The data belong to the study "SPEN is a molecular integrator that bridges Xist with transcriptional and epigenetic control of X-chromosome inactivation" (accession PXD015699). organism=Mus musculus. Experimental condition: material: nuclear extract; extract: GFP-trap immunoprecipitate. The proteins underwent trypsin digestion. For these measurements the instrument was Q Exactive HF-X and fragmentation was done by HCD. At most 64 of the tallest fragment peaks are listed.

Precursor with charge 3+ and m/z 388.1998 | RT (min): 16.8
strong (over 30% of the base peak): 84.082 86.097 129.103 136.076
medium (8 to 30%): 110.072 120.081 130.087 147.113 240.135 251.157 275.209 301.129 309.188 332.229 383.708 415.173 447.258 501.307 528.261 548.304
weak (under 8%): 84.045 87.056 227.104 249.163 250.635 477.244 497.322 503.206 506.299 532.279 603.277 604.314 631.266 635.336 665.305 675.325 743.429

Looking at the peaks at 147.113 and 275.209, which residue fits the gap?
Gap 128.096: lysine (K), residue mass 128.095.

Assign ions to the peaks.
y1 (147.11); y2 (275.21); y3 (332.23); y4 (447.26); y5 (548.30); y6 (635.34); b2 (301.13); b3 (415.17); b4 (528.26); y1-H2O (129.10); y1-NH3 (130.09); Imm-K-NH3 (84.08); Imm-L/I (86.10); Imm-N (87.06); Imm-H (110.07); Imm-Y (136.08)

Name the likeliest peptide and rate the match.
YHNLSTDGKK
P(correct): 99%

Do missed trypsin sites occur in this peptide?
1; cleavage was missed after K9.

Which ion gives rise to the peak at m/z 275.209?
The peak at m/z 275.209 comes from y2, that is, the last 2 residues (KK), charge 1+.

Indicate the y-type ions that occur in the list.
y1, y2, y3, y4, y5 and y6.